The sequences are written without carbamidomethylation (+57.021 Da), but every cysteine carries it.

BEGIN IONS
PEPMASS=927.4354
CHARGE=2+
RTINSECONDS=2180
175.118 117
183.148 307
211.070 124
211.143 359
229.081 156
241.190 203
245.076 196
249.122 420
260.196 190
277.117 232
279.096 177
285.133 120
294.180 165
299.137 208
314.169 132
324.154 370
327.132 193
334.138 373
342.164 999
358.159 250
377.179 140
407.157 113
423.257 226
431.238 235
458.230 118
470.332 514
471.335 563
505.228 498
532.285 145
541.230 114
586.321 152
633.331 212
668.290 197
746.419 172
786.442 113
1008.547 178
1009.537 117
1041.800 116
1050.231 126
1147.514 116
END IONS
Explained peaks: 249.122 -> a2, 334.138 -> b3, 431.238 -> y3, 277.117 -> b2, 633.331 -> y5, 1008.547 -> y8, 746.419 -> y6, 294.180 -> y2, 532.285 -> y4, 541.230 -> internal DYYV, 407.157 -> internal GAYD
Match: FEGAYDYYVITTHFK
Confidence in the match: very strong
Modified residues: none
Backbone bonds with an ion: 8 of 14
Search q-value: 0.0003
Neutral mass: 1852.856 Da
Residues the ladder does not order: F1-E2, A4-Y7, Y8-V9, F14-K15

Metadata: organism=Flavobacterium johnsoniae UW101. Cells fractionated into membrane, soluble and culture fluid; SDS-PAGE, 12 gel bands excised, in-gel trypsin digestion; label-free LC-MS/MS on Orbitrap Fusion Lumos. The sample: strain: UW101; material: soluble fraction; extract: SDS-PAGE gel bands, trypsin digest. Protease for the digest: trypsin. Instrument | Orbitrap Fusion Lumos.